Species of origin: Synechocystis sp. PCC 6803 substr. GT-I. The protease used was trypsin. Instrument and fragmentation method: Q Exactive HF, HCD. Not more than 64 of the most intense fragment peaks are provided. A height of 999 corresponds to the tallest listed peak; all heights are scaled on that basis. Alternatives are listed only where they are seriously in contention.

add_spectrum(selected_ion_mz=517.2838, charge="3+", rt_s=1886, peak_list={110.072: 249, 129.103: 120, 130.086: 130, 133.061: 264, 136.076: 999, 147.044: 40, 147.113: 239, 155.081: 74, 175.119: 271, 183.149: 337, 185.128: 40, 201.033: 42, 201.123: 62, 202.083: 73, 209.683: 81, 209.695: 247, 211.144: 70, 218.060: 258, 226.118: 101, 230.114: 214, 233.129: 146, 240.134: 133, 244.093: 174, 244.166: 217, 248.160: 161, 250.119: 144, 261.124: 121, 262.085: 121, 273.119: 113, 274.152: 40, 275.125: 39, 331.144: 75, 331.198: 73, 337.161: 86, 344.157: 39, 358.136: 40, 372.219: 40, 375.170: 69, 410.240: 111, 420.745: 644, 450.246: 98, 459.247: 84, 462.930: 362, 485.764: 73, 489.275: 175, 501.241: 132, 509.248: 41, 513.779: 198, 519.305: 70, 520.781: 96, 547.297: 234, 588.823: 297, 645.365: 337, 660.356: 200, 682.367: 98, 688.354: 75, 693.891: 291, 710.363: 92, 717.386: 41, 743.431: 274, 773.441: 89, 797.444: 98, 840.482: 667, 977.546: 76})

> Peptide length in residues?
Residue count: 14.

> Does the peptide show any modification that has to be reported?
No, none.

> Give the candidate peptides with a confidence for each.
YPIAQHPPLGEVTK (99%)

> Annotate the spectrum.
136.08 is imm Y, 840.48 is y8, 420.75 is y8++, 462.93 is y13+++, 183.15 is int PI-CO, 645.37 is y12++, 588.82 is y11++, 693.89 is y13++, 743.43 is y7, 110.07 is imm H, 147.11 is y1, 547.30 is int PIAQH, 489.28 is y9++, 248.16 is y2, 233.13 is a2, 130.09 is y1-NH3, 261.12 is b2, 129.10 is y1-H2O, 410.24 is int PIAQ, 450.25 is int IAQH, 682.37 is a6, 710.36 is b6, 337.16 is int AQH, 459.25 is y4-NH3, 977.55 is y9, 211.14 is int PI, 201.12 is int VT, 185.13 is int IA, 372.22 is y7++
Probably co-isolated: M[+15.9949]NLSELSPK (2+, m/z 517.76): 244.17 is y2, 262.09 is b2, 331.20 is y3, 375.17 is b3, 660.36 is y6, 773.44 is y7